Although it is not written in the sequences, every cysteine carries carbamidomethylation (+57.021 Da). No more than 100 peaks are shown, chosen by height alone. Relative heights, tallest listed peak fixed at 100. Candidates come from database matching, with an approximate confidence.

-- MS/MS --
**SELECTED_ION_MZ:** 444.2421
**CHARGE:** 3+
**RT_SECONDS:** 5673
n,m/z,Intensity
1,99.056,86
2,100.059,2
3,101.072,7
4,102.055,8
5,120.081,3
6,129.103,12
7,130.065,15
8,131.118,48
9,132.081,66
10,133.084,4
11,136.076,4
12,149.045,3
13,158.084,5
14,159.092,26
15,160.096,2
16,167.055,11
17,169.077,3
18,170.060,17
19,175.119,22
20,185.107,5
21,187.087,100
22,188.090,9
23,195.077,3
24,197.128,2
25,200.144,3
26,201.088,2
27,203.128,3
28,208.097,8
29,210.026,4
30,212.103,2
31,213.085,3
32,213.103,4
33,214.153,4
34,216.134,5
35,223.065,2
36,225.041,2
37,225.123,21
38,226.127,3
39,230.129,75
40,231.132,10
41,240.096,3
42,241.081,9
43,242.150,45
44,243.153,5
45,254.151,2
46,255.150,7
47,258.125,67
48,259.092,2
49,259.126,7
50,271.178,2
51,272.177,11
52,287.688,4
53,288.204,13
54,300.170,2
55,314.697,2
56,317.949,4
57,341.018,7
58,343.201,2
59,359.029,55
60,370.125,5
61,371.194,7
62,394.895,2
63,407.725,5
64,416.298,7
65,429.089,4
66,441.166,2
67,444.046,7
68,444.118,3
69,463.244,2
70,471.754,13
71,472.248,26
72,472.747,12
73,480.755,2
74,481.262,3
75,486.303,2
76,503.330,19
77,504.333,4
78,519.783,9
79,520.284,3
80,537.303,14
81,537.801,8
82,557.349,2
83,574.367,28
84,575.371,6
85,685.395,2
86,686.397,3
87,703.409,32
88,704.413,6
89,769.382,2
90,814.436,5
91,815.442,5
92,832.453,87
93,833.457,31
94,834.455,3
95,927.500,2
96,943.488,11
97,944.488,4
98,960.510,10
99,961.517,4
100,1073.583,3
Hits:
1. AWLQEEASKLR | 0.99
Modified residues: none
Chemical formula: C59H95N17O18
Calculated monoisotopic mass: 1329.7041 Da
Precursor mass error: +0.3 ppm
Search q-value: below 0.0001
Annotated peaks: imm. Q = 101.072 | imm. E = 102.055 | imm. W = 159.092 | imm. W isotope = 160.096 | y1 = 175.119 | EA internal = 201.088 | LQ-CO internal = 214.153 | SK internal = 216.134 | a2 = 230.129 | a2 isotope = 231.132 | EE-H2O internal = 241.081 | LQ internal = 242.150 | LQ internal isotope = 243.153 | b2 = 258.125 | EE internal = 259.092 | b2 isotope = 259.126 | y2-NH3 = 271.178 | WL-CO internal = 272.177 | y5 2+ = 287.688 | y2 = 288.204 | WL internal = 300.170 | y6-H2O 2+ = 343.201 | LQE internal = 371.194 | y7-H2O 2+ = 407.725 | y3 = 416.298 | y8-H2O 2+ = 471.754 | y8-NH3 2+ = 472.248 | y8-NH3 2+ isotope = 472.747 | y8 2+ = 480.755 | y8 2+ isotope = 481.262 | y4-NH3 = 486.303 | y4 = 503.330 | y4 isotope = 504.333 | y9 2+ = 537.303 | y9 2+ isotope = 537.801 | y5 = 574.367 | y5 isotope = 575.371 | y6-H2O = 685.395 | y6 = 703.409 | y6 isotope = 704.413 | y7-H2O = 814.436 | y7-H2O isotope = 815.442 | y7 = 832.453 | y7 isotope = 833.457 | y7 2nd isotope = 834.455 | y8-NH3 = 943.488 | y8-NH3 isotope = 944.488 | y8 = 960.510 | y8 isotope = 961.517

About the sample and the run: The study's record names Leishmania tarentolae and Trypanosoma cruzi cruzi. Protein digestion was performed with trypsin. Run on Q Exactive.